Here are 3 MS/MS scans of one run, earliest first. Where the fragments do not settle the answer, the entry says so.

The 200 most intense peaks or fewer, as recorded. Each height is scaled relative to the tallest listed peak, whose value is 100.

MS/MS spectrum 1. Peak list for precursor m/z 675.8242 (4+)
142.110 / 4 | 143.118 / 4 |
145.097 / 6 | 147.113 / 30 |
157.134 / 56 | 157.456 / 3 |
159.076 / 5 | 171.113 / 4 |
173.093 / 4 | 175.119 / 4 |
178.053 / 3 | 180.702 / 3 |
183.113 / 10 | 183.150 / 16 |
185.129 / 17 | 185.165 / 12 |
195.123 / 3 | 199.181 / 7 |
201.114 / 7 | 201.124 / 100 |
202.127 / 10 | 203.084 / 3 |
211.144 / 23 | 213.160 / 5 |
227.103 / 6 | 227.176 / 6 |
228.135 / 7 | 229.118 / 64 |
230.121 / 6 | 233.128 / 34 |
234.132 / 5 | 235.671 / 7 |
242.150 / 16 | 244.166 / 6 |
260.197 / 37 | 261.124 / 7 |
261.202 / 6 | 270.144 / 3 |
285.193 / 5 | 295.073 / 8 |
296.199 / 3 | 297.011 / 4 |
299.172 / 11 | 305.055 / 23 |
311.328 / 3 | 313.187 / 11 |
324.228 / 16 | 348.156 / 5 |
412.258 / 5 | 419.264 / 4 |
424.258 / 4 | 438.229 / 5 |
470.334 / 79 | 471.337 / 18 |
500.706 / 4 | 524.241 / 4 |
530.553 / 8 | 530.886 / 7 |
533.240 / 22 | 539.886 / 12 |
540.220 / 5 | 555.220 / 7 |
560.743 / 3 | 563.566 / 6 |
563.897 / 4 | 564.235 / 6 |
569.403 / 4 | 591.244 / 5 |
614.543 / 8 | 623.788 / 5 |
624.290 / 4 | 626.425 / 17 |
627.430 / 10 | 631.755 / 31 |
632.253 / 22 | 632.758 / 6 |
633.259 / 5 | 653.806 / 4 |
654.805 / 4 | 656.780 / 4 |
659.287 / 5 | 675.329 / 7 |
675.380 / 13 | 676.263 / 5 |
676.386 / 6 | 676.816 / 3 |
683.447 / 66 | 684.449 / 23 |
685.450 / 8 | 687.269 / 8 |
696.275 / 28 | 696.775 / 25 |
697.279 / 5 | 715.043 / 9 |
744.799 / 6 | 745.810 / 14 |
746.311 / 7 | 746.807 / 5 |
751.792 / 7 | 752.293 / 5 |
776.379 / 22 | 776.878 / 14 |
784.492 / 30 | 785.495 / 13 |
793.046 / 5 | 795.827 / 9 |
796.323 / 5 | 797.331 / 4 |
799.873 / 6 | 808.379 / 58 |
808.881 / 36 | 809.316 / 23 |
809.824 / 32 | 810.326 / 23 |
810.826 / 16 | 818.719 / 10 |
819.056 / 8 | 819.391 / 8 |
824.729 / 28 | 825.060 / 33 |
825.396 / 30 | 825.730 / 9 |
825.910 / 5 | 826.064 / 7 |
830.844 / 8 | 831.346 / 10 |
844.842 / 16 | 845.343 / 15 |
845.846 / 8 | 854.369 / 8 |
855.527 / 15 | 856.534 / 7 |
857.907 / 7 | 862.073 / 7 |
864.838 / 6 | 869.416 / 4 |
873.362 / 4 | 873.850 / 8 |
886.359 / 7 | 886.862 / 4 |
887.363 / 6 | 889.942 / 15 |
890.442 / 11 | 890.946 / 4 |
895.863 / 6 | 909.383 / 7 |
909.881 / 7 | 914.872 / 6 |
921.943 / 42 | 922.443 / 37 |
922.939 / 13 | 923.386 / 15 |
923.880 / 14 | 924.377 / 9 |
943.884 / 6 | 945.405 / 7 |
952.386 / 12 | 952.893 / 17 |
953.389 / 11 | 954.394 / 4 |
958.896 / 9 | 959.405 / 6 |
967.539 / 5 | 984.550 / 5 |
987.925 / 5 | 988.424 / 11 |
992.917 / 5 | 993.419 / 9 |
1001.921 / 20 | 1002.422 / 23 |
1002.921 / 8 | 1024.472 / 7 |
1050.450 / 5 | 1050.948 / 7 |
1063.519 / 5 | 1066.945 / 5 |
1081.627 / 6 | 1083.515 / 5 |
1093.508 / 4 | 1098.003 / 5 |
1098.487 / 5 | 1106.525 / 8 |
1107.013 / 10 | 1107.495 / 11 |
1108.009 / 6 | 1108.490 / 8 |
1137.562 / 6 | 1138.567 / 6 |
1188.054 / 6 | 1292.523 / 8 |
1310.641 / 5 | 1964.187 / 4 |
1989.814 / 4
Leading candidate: VEPYSSTAQVQFDEPEATGGVPILK + a calcium ion in place of two protons (+37.947 Da) (site open)
How sure: possible
Fragment ions:
m/z 147.113: y1+
m/z 201.124: a2+
m/z 202.127: a2+ isotope
m/z 229.118: b2+
m/z 230.121: b2+ isotope
m/z 235.671: y4++
m/z 260.197: y2+
m/z 261.202: y2+ isotope
m/z 299.172: int(AQV)
m/z 324.228: int(PIL)
m/z 348.156: int(PYS)
m/z 419.264: y9-H2O++
m/z 470.334: y4+
m/z 471.337: y4+ isotope
m/z 569.403: y5+
m/z 626.425: y6+
m/z 627.430: y6+ isotope
m/z 683.447: y7+
m/z 684.449: y7+ isotope
m/z 685.450: y7+ 2nd isotope
m/z 784.492: y8+
m/z 785.495: y8+ isotope
m/z 855.527: y9+
m/z 856.534: y9+ isotope
m/z 869.416: y16++
m/z 967.539: y10-NH3+
m/z 1081.627: y11+
m/z 1098.003: y21-NH3++
m/z 1106.525: y21++
m/z 1188.054: y22++

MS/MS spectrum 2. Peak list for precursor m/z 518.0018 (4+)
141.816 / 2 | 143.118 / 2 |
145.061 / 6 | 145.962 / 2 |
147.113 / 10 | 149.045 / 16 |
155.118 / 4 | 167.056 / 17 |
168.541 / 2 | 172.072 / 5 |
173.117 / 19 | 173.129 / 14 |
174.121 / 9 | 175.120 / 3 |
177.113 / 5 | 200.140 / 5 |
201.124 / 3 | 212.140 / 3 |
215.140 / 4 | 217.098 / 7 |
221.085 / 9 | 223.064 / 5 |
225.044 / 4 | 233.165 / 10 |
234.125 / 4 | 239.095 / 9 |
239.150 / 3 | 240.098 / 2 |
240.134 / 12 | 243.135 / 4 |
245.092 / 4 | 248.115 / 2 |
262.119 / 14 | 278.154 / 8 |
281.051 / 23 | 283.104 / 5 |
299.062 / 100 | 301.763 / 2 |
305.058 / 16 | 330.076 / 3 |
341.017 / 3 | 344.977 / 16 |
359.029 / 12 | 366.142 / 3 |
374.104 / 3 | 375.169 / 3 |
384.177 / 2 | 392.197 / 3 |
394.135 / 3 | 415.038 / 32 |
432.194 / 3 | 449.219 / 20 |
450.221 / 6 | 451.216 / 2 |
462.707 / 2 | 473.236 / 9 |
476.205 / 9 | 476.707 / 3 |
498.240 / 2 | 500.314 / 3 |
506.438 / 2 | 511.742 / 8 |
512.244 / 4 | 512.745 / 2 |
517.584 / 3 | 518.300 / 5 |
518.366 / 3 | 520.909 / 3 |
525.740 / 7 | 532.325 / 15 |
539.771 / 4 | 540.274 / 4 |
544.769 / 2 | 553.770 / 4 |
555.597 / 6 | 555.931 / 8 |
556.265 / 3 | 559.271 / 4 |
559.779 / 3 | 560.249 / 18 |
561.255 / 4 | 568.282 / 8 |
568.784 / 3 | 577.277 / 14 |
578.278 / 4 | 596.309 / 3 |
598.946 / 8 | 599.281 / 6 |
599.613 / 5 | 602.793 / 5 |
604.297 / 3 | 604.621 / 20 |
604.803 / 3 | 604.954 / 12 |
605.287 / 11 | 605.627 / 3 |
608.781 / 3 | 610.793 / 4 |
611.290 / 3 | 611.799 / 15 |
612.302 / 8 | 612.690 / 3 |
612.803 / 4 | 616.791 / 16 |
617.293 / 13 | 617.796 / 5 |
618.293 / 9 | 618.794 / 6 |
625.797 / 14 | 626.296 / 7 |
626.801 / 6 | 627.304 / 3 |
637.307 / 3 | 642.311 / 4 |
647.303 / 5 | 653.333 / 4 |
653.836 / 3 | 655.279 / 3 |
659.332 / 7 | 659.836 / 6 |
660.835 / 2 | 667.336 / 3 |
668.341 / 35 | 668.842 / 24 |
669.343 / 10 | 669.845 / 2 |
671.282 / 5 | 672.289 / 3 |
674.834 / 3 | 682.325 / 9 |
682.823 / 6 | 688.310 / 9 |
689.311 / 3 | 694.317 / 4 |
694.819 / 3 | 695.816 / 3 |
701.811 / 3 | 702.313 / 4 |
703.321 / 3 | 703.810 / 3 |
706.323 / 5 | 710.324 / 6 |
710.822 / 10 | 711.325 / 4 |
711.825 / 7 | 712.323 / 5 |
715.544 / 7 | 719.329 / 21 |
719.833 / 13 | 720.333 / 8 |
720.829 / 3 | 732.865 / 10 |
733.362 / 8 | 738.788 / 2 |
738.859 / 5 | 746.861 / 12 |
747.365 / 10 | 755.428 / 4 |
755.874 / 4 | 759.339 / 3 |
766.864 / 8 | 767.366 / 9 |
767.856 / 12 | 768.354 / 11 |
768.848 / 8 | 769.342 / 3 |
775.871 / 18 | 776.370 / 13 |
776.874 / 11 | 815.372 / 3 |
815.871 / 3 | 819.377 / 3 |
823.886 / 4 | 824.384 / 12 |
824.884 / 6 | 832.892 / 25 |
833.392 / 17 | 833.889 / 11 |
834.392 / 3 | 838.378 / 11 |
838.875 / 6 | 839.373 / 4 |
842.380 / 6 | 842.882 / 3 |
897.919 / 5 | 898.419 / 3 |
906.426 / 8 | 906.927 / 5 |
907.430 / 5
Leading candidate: no peptide assigned

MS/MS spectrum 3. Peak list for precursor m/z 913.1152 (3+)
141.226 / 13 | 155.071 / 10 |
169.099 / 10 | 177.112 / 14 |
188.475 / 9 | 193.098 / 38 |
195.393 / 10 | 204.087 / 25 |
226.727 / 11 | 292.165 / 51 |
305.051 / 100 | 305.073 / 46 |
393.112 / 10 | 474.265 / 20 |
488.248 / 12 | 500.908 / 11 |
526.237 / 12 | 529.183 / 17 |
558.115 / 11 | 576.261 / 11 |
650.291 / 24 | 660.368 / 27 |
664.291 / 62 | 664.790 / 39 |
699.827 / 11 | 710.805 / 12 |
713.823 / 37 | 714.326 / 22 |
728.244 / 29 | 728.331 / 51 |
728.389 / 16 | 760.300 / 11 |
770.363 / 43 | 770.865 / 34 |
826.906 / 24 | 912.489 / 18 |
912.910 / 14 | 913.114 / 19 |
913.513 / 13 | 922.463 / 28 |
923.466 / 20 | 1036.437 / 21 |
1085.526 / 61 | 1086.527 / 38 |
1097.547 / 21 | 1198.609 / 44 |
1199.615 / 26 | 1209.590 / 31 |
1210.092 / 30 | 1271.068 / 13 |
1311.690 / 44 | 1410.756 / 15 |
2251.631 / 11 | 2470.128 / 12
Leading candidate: (+57.02)-YVSHFETDGPHVLLYFDSVPTTR
How sure: unlikely
Next best: YVSH(+57.02)FETDGPHVLLYFDSVPTTR [unlikely]
Fragment ions (top candidate):
m/z 193.098: a1+
m/z 292.165: a2+
m/z 474.265: y4+
m/z 526.237: b4-H2O+
m/z 660.368: y6+
m/z 664.291: b11++
m/z 664.790: b11++ isotope
m/z 713.823: b12++
m/z 714.326: b12++ isotope
m/z 770.363: b13++
m/z 770.865: b13++ isotope
m/z 826.906: b14++
m/z 913.114: p+++
m/z 922.463: y8+
m/z 923.466: y8+ isotope
m/z 1036.437: b8+
m/z 1085.526: y9+
m/z 1086.527: y9+ isotope
m/z 1097.547: y19++
m/z 1198.609: y10+
m/z 1199.615: y10+ isotope
m/z 1209.590: y21++
m/z 1210.092: y21++ isotope
m/z 1311.690: y11+
m/z 1410.756: y12+

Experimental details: This one is from Mus musculus. Sample details: material: cerebrospinal fluid. The enzyme used for digestion was trypsin. Data were collected with HCD fragmentation on Q Exactive HF.